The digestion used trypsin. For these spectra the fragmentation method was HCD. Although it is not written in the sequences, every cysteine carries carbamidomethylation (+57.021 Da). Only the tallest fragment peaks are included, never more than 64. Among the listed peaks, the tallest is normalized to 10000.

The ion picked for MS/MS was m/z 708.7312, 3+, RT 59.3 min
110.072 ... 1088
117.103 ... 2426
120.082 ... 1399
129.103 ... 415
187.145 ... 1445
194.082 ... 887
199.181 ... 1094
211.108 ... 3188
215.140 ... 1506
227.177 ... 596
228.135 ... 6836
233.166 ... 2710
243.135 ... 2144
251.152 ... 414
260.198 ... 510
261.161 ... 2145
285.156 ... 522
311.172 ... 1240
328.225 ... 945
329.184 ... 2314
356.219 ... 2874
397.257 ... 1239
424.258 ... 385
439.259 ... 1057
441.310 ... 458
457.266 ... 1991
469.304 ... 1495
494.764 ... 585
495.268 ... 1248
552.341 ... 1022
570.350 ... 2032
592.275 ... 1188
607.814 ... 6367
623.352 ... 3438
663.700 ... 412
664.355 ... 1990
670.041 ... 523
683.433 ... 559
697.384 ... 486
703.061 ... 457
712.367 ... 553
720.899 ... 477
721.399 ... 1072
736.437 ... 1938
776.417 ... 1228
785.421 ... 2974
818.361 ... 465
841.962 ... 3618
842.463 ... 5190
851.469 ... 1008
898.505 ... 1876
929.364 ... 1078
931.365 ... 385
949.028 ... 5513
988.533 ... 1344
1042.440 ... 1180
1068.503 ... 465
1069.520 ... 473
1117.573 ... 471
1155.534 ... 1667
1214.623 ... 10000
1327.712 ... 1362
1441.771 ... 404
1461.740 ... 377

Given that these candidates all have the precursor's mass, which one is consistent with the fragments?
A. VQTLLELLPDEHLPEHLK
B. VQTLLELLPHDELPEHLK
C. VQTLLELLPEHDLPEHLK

Pick C, VQTLLELLPEHDLPEHLK. Compare the matched b and y ions: 16 for A, 16 for B and 19 for C.

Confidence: confident, 99%
Marked peaks: imm H at 110.07; y1-H2O at 129.10; internal TL-CO at 187.15; internal LL-CO at 199.18; b2-NH3 at 211.11; internal TL at 215.14; internal LL at 227.18; b2 at 228.14; internal LE at 243.14; internal HL at 251.15; y2 at 260.20; b3-H2O at 311.17; internal TLL at 328.23; b3 at 329.18; internal LLE at 356.22; y3 at 397.26; b4-H2O at 424.26; internal TLLE at 457.27; internal LLEL at 469.30; y8 2+ at 494.76; internal PEHDL at 592.28; y10 2+ at 607.81; y5 at 623.35; y11 2+ at 664.36; precursor-NH3 3+ at 703.06; y12 2+ at 720.90; y6 at 736.44; y13-H2O 2+ at 776.42; y13 2+ at 785.42; y14 2+ at 841.96; y14 2+ iso1 at 842.46; y7 at 851.47; y15 2+ at 898.51; y16 2+ at 949.03; y8 at 988.53; y9 at 1117.57; y10 at 1214.62; y11 at 1327.71